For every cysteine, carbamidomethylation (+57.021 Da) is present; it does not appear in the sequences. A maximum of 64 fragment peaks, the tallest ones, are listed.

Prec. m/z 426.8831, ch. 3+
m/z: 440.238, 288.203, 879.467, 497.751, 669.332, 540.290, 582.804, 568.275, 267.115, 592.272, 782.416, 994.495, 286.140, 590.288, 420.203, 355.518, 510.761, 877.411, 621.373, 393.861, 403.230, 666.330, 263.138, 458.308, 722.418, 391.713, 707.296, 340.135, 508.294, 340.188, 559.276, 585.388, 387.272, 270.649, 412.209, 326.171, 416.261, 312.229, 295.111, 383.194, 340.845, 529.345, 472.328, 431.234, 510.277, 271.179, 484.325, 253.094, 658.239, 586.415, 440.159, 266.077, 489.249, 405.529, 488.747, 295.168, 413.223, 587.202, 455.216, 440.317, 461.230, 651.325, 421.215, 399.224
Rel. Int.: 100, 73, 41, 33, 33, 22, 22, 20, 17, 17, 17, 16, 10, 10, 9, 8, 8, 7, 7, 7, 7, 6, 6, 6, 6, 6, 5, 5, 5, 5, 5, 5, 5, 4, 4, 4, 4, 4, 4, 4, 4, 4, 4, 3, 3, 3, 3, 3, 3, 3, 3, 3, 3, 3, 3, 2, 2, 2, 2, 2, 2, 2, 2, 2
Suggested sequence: VDVTPEAAAVIR with a calcium ion in place of two protons (+37.947 Da) (unlocalised)
Conf.: 40%
Other candidates: another sequence or form, 60%
Neutral mass: 1277.627 Da
Annotation: 288.20 is y2, 387.27 is y3, 458.31 is y4, 529.35 is y5, 355.52 is y10+++, 590.29 is y11++, 393.86 is y11+++, 271.18 is y2-NH3

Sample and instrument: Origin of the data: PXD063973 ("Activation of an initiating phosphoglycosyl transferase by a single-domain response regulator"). The specimen is from Myxococcus xanthus DK 1622. Sample conditions: strain: DK1622 background; material: cells. Enzyme: trypsin. The measurements used Orbitrap Exploris 480 as the mass spectrometer and HCD for fragmentation.